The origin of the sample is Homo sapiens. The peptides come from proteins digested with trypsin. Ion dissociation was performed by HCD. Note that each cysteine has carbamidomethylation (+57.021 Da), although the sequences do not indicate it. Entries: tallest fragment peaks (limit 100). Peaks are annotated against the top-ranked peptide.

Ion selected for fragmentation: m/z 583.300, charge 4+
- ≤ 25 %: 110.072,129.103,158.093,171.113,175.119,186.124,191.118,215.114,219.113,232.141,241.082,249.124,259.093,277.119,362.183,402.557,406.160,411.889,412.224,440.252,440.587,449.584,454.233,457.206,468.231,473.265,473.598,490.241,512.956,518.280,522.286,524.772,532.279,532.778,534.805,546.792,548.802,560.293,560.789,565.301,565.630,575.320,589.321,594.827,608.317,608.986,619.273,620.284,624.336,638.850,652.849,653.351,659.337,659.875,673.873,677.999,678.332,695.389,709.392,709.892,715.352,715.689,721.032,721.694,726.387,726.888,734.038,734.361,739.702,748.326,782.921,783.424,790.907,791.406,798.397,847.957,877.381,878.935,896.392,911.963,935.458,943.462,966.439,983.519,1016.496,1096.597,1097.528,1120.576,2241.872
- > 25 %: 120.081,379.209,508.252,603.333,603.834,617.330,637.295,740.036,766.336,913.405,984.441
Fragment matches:
* 175.119 = y1 +R
* 232.141 = y2 +G
* 379.209 = y3 +F
* 508.252 = y4 +E
* 637.295 = y5 +E
* 766.336 = y6 +E
* 913.405 = y7 +F
* 457.206 = y7(2+)
* 984.441 = y8 +A
* 1097.528 = y9 +L
* 1016.496 = y16(2+)
* 677.999 = y16(3+)
* 739.702 = y18(3+) +GK
* 171.113 = b2 +IG
* 575.320 = b5 +KFE
* 1096.597 = b9
* 548.802 = b9(2+)
* 617.330 = b10(2+) +H
* 411.889 = b10(3+)
* 673.873 = b11(2+) +L
* 449.584 = b11(3+)
* 709.392 = b12(2+) +A
* 473.265 = b12(3+)
* 782.921 = b13(2+) +F
* 522.286 = b13(3+)
* 565.301 = b14(3+) +E
* 911.963 = b15(2+) +E
* 608.317 = b15(3+)
* 158.093 = y1-17
* 215.114 = y2-17
* 362.183 = y3-17
* 490.241 = y4-18
* 748.326 = y6-18
* 966.439 = y8-18
* 186.124 = internal-GK
* 191.118 = internal-AF-28
* 219.113 = internal-AF
* 241.082 = internal-EE-18
* 249.124 = internal-FE-28
* 259.093 = internal-EE
* 277.119 = internal-FE
* 406.160 = internal-FEE
* 110.072 = imm H
* 120.081 = imm F
* 412.224 = b10(3+) M+1
* 473.598 = b12(3+) M+1
* 678.332 = y16(3+) M+1
* 709.892 = b12(2+) M+1
* 740.036 = y18(3+) M+1
* 783.424 = b13(2+) M+1
Suggested sequence: IGKFEARFFHLAFEEEFGR, probability 99%
PTMs: none
Chemical formula: C111H156N28O28
Backbone bonds with an ion: 14 of 18
Protein match: Eukaryotic translation initiation factor 3 subunit I (EIF3I, Q13347)
Position in protein: 262-280
Taxon: Homo sapiens
Observed mass: 2329.171 Da
Order taken from the database: F4-E5, A6-F9